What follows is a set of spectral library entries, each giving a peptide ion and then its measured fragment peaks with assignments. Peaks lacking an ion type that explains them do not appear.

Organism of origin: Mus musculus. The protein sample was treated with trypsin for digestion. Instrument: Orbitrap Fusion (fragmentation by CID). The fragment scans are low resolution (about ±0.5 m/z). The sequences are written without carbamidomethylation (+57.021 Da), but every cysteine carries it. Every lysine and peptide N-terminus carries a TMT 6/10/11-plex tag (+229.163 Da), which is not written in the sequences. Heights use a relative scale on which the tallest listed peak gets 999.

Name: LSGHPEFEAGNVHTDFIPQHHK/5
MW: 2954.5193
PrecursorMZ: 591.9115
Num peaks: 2
624.51 999 b4
625.47 299 b4 M+1
Estimated confidence: secure